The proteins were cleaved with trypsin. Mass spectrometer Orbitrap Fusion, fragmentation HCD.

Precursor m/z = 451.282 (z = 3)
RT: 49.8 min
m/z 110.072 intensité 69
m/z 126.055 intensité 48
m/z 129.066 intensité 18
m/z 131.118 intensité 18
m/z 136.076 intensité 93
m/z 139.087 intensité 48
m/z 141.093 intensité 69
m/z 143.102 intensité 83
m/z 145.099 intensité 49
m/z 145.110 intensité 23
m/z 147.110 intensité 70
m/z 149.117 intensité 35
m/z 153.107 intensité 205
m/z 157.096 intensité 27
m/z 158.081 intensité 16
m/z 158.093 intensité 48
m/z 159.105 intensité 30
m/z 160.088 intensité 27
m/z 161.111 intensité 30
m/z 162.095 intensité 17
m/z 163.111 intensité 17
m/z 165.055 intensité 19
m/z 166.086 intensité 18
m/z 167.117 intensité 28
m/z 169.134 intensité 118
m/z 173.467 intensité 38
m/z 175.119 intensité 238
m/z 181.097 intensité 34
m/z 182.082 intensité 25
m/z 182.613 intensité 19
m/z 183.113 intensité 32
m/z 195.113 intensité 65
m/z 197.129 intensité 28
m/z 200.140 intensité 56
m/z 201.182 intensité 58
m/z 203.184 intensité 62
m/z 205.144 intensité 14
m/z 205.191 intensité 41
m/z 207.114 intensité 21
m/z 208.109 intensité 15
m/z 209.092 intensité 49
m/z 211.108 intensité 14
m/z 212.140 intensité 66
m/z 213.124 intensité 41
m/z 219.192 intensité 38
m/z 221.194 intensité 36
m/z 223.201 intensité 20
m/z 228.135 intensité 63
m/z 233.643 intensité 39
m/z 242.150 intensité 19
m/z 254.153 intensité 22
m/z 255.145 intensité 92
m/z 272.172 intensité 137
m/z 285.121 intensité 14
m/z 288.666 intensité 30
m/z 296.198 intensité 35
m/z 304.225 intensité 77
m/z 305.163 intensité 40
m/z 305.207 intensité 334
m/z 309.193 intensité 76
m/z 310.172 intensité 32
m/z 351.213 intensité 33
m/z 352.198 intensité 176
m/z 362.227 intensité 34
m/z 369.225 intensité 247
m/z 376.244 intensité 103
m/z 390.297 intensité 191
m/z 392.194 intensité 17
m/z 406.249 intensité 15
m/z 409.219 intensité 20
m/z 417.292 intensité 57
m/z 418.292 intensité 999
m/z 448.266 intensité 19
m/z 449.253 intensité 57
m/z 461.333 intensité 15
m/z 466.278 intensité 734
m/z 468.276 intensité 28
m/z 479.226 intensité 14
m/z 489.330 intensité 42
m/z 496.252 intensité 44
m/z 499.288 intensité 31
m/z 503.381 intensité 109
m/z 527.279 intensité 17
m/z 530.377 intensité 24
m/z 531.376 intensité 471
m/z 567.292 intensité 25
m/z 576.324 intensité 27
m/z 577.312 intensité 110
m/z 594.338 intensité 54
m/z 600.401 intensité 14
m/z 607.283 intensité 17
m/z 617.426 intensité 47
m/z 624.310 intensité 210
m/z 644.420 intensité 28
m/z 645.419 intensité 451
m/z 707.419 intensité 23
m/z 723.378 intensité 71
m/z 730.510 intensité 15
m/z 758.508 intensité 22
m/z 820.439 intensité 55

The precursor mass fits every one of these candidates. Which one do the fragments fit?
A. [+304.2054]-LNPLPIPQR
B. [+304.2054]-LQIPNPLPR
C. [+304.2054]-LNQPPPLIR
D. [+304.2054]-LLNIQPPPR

[+304.2054]-LLNIQPPPR, listed as D. Match counts for b and y ions: 3 for A, 3 for B, 2 for C and 10 for D.

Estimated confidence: confident, 99%
Peak identities:
- 175.119: y1
- 272.172: y2
- 369.225: y3
- 466.278: y4
- 233.643: y4²⁺
- 594.338: y5
- 707.419: y6
- 531.376: b2
- 645.419: b3
- 758.508: b4
- 158.093: y1-NH3
- 255.145: y2-NH3
- 351.213: y3-H2O
- 352.198: y3-NH3
- 448.266: y4-H2O
- 449.253: y4-NH3
- 577.312: y5-NH3
- 503.381: a2
- 617.426: a3
- 730.510: a4
- 167.117: internal PP-CO
- 195.113: internal PP
- 200.140: internal LN-CO
- 228.135: internal LN
- 242.150: internal IQ